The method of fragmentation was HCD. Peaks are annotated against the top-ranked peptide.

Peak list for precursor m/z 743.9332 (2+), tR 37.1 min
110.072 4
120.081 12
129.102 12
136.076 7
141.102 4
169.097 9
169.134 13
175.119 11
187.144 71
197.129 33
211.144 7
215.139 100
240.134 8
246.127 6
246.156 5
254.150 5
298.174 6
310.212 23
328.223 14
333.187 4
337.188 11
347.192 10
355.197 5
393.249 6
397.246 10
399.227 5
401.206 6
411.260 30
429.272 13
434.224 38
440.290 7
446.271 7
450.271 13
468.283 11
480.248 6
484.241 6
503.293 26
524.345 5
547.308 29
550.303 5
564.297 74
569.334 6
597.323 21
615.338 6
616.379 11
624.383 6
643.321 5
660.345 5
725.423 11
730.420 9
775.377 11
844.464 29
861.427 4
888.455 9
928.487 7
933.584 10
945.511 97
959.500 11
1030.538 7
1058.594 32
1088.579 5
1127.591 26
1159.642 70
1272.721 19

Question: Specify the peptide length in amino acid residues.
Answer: It has 14 residues.

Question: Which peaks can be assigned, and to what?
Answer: 175.119 (y1 +R), 246.156 (y2 +A), 446.271 (y4 +SI), 503.293 (y5 +G), 616.379 (y6 +I), 730.420 (y7 +N), 844.464 (y8 +N), 945.511 (y9 +T), 1058.594 (y10 +I), 1159.642 (y11 +T), 1272.721 (y12 +I), 215.139 (b2 +TL), 328.223 (b3 +I), 429.272 (b4 +T), 928.487 (y9-17), 197.129 (b2-18), 310.212 (b3-18), 411.260 (b4-18), 524.345 (b5-18), 187.144 (a2)

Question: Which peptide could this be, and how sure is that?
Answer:
1. TLITITNNIGSIAR | 99%

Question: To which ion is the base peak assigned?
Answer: It is b2 at m/z 215.139: the first 2 residues (TL), charge 1+.

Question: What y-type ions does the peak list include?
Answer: y1, y2, y4, y5, y6, y7, y8, y9, y10, y11 and y12.

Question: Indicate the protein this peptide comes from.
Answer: Pantothenate kinase 2, mitochondrial (PANK2, Q9BZ23), residues 493 to 506.